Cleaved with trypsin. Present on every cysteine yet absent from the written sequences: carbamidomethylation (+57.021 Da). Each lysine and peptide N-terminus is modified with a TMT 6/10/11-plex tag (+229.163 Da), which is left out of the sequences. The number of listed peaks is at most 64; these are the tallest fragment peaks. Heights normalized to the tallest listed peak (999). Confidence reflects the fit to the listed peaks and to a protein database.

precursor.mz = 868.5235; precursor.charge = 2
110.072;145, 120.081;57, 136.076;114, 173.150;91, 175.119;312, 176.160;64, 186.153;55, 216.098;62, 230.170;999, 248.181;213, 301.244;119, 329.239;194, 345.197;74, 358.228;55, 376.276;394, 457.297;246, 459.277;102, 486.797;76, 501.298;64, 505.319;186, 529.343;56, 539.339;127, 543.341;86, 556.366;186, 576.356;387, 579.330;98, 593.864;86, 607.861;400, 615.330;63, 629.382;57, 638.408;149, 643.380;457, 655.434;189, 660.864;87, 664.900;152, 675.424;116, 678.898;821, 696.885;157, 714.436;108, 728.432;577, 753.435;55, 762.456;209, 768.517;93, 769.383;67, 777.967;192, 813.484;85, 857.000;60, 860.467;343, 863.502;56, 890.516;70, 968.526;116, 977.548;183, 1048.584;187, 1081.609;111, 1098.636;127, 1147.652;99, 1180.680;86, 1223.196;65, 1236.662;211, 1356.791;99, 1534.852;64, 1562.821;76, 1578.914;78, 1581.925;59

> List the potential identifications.
VQVVLSQDVYK
Match confidence: secure, 99%

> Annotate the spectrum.
Imm-Y	136.076
whole tag	230.170
a1+	301.244
b1+	329.239
y1+	376.276
b2+	457.297
y2+	539.339
b3+	556.366
y3+	638.408
b4+	655.434
y4+	753.435
b5+	768.517
y6+	968.526
y7+	1081.609
b8+	1098.636
y8+	1180.680

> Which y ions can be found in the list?
y1, y2, y3, y4, y6, y7 and y8.

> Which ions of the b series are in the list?
b1, b2, b3, b4, b5 and b8.

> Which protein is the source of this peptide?
Large ribosomal subunit protein bL9 (rplI, Q31K30), residues 5 to 15.